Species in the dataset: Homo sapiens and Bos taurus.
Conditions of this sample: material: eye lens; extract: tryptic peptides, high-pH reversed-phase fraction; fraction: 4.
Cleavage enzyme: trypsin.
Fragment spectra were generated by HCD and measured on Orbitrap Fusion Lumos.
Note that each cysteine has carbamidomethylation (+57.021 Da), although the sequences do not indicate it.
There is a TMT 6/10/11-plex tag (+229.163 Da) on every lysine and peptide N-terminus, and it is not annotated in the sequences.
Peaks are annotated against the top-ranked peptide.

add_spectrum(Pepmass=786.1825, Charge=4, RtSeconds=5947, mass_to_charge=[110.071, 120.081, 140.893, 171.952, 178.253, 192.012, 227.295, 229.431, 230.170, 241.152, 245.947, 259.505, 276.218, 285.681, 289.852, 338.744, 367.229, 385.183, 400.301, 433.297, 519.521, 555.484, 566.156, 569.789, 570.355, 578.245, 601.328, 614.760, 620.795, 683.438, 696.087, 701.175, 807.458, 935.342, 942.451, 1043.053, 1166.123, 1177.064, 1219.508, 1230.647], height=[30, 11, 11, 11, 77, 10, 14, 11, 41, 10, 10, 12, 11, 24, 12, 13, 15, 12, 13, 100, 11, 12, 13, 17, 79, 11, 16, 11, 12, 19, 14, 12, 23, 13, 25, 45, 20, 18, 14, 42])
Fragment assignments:
y2 +GK: 433.30
y3 +H: 570.36
y3++: 285.68
y4 +I: 683.44
b1 +H: 367.23
b3 +FS: 601.33
b6 +PED: 942.45
b8-H2O++: 569.79
imm(H): 110.07
imm(F): 120.08
cleaved tag: 230.17
Proposed sequence: HFSPEDLTVKVQEDFVEIHGK
Assignment confidence: good
Calculated mass: 3140.7115 Da
Cleavages seen: 6 of 20
Source protein: Alpha-crystallin A chain (CRYAA, P02470)
Location: 79-99
Taxon: Bos taurus
Measured neutral mass: 3140.701 Da
Stretches of unproven order: F2-S3, P4-D6, L7-E17, G20-K21